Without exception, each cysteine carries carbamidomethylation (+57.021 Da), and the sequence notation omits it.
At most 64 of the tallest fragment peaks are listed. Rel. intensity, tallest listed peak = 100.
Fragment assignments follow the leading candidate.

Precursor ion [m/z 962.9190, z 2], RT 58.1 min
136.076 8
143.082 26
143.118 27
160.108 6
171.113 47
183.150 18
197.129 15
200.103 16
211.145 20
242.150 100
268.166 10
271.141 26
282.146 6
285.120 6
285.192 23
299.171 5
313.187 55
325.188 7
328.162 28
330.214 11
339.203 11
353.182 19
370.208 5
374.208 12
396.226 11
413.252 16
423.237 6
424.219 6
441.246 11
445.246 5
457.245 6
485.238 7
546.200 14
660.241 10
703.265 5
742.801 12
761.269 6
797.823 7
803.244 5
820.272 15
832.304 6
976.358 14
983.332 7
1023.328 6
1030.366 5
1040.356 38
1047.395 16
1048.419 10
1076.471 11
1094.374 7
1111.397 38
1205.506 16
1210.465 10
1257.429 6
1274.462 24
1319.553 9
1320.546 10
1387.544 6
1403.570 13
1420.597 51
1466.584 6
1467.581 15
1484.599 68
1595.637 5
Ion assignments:
136.076 → Y immonium
143.082 → internal-AA
143.118 → a2+
171.113 → b2+
183.150 → internal-PL-CO
200.103 → internal-AQ
211.145 → internal-PL
242.150 → b3+
271.141 → internal-AAQ
285.192 → a4+
313.187 → b4+
339.203 → internal-QPL
374.208 → internal-PLY
413.252 → a5+
423.237 → b5-H2O+
424.219 → b5-NH3+
441.246 → b5+
445.246 → internal-PLYA
546.200 → y4+
660.241 → y5+
742.801 → y12++
797.823 → y13-H2O++
803.244 → y6-NH3+
820.272 → y6+
976.358 → y8-CH4SO+
983.332 → y7+
1023.328 → y8-NH3+
1040.356 → y8+
1047.395 → y9-CH4SO+
1094.374 → y9-NH3+
1111.397 → y9+
1210.465 → y10-CH4SO+
1257.429 → y10-NH3+
1274.462 → y10+
1387.544 → y11+
1420.597 → y12-CH4SO+
1466.584 → y12-H2O+
1467.581 → y12-NH3+
1484.599 → y12+
1595.637 → y13-NH3+
Ranked matches:
1) GIAAQPLYAGYCNHENM[Oxidation] [near certain]
Calculated monoisotopic mass: 1923.8244 Da
Error: -0.5 ppm
Bonds covered: 12 of 16
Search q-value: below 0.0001
Observed mass: 1923.823 Da

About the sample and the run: The sample material stems from Homo sapiens. Protease for the digest: trypsin. Fragmentation used: HCD.